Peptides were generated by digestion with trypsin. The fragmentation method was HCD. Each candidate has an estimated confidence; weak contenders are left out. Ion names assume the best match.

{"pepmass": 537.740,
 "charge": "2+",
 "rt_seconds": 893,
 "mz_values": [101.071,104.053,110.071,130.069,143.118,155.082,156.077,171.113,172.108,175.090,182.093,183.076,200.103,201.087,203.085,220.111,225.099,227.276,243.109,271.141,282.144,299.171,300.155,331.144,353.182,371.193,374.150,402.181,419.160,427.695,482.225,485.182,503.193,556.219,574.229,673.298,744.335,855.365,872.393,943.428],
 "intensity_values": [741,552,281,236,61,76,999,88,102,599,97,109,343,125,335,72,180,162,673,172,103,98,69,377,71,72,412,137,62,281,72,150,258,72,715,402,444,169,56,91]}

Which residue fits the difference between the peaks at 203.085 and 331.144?
The match is glutamine (Q): gap 128.059, residue mass 128.059.

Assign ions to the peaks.
y1 +H at 156.077, y2 +S at 243.109, y3 +M at 374.150, y4 +E at 503.193, y5 +A at 574.229, y6 +V at 673.298, y7 +A at 744.335, y8 +Q at 872.393, y9 +A at 943.428, b2 +MA at 203.085, b3 +Q at 331.144, b4 +A at 402.181, y2-H2O at 225.099, y4-H2O at 485.182, y5-H2O at 556.219, y8-NH3 at 855.365, y8-H2O++ at 427.695, a2 at 175.090, internal AV-CO at 143.118, internal AV at 171.113, internal AQ-CO at 172.108, internal AE-H2O at 183.076, internal AQ at 200.103, internal AE at 201.087, internal AQA at 271.141, internal VAE-H2O at 282.144, internal QAV at 299.171, internal VAE at 300.155, internal AVAE at 371.193, internal AEMS at 419.160, immonium Q at 101.071, immonium M at 104.053, immonium H at 110.071

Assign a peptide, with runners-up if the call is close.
{"MAQAVAEMSH": 0.99}